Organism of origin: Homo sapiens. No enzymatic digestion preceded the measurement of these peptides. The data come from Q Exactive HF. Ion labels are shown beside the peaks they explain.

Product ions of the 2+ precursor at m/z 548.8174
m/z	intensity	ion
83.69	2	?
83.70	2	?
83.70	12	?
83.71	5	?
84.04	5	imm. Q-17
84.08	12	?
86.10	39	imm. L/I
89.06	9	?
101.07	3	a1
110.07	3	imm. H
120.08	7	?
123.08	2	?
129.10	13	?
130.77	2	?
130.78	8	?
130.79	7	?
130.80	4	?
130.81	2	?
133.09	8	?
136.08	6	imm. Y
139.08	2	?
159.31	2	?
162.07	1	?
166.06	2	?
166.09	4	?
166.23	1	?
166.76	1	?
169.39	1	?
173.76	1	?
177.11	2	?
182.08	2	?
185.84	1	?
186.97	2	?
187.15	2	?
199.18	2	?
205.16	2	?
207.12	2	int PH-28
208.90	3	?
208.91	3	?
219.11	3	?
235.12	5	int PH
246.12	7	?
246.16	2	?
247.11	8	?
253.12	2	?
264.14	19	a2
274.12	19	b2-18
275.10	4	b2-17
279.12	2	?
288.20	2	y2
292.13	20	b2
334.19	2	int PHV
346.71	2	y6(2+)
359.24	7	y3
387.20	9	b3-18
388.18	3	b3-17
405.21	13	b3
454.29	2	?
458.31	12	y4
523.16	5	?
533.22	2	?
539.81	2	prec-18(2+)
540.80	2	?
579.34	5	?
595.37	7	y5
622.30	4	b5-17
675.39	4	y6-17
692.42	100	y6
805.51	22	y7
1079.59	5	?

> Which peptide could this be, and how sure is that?
QYLPHVARL (99%)

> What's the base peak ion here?
Ion y6 is the peak at m/z 692.42: the last 6 residues (PHVARL), charge 1+.

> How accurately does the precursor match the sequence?
From the calculated m/z, 548.8167, an error of +1.2 ppm follows.

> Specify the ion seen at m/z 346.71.
m/z 346.71 is identified as y6(2+), representing the last 6 residues (PHVARL), charge 2+.